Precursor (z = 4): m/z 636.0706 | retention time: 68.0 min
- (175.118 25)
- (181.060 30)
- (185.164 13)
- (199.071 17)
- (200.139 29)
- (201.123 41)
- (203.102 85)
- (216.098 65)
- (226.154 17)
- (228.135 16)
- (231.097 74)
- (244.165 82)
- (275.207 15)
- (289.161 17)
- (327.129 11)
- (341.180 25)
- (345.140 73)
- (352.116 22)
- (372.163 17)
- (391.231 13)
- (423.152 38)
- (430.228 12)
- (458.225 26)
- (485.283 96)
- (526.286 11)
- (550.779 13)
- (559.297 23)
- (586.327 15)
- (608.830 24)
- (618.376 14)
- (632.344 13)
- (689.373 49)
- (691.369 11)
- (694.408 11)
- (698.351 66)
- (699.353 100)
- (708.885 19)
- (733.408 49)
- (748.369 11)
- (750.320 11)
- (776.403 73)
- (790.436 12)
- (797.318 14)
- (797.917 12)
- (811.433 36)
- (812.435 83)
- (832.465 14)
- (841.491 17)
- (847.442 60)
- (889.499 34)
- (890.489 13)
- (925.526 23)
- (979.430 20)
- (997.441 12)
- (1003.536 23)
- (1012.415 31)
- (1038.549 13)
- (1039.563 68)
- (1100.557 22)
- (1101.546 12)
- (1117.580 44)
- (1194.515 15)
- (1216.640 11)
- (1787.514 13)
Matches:
  SQYAHYFDLSLVNNGVDETLKK [99%]
Precursor error: -0.6 ppm; Bonds covered: 12 of 21; Organism: Homo sapiens; Stretches of unproven order: S1-Q2, Y3-Y6, F7-D8, S10-L11, E18-L20
Peak assignments:
275.207	y2
618.376	y5
733.408	y6
832.465	y7
889.499	y8
1003.536	y9
1117.580	y10
559.297	y10 2+
1216.640	y11
608.830	y11 2+
708.885	y13 2+
216.098	b2
750.320	b6
1012.415	b8
1100.557	y10-NH3
550.779	y10-NH3 2+
199.071	b2-NH3
1194.515	b10-H2O
372.163	internal-YAH
Probably co-isolated: TENLLGSYFPK (2+, m/z 634.83): b2 231.097, y2 244.165, b3 345.140, y3 391.231, b4 458.225, y6 698.351, y7 811.433

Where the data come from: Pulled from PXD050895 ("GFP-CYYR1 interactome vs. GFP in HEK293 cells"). The biological material was derived from Homo sapiens. Recorded for this sample: strain: HEK293; material: cell lysate; extract: GFP-Trap affinity pull-down. Proteins were subjected to digestion with trypsin. MS instrument: Q Exactive HF-X | fragmentation: HCD.